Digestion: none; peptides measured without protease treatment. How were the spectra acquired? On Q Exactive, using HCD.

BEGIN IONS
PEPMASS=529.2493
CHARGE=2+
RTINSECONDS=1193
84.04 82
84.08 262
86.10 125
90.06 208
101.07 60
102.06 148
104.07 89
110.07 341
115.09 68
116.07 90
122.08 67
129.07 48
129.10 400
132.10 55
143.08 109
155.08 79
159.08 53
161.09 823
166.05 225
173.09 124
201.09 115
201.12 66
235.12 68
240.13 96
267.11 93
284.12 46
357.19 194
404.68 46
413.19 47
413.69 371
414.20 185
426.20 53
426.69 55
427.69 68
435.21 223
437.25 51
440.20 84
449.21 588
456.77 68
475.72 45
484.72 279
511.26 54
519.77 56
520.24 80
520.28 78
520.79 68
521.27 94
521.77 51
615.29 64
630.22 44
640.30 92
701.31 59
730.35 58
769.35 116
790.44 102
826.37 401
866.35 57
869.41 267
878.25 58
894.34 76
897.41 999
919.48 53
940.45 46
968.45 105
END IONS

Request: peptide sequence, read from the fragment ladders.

The uncharged mass of the precursor at m/z 529.2493 (2+) is 1056.484 Da.

Reading the y ions from the C-terminus, with water plus a proton (19.018) as the start:
y1 90.06: +71.04 = A
y2 161.09: +71.03 = A
y 701.31: +540.22 = an unread stretch
The whole peptide (MH+) lies 356.18 above the last y ion, matching an unread stretch

In the b series, reading runs from the N-terminus and begins at a proton (1.007):
b2 201.09: +200.08 = a gap, perhaps A + E
b3 357.19: +156.10 = R
b5 511.26: +154.07 = a gap, perhaps G + P
b6 640.30: +129.04 = E
b7 769.35: +129.05 = E
b8 826.37: +57.02 = G
b9 897.41: +71.04 = A
b10 968.45: +71.04 = A
MH+ less water exceeds the last b ion by 71.03, corresponding to A

Partial sequence: <gap 200.08>R<gap 154.07>EEGAAA.

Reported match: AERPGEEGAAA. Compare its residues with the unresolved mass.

The gap of 200.08 is AE, calculated 200.080.
The gap of 154.07 is PG, calculated 154.074.
Whole peptide: calculated 1056.484 Da, measured 1056.484.

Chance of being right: 99%
Fragment annotation: {"immonium E-H2O": 84.04, "y1": 90.06, "GA-CO internal": 101.07, "immonium E": 102.06, "GA internal": 129.07, "y2-H2O": 143.08, "PG internal": 155.08, "y2": 161.09, "a2": 173.09, "b2": 201.09, "PGE internal": 284.12, "b3": 357.19, "b8-H2O²⁺": 404.68, "b8²⁺": 413.69, "b9-H2O²⁺": 440.20, "b9²⁺": 449.21, "b10-H2O²⁺": 475.72, "b10²⁺": 484.72, "b5": 511.26, "prec-H2O²⁺": 520.24, "b6": 640.30, "y8": 701.31, "b7": 769.35, "b8": 826.37, "a9": 869.41, "b9": 897.41, "a10": 940.45, "b10": 968.45}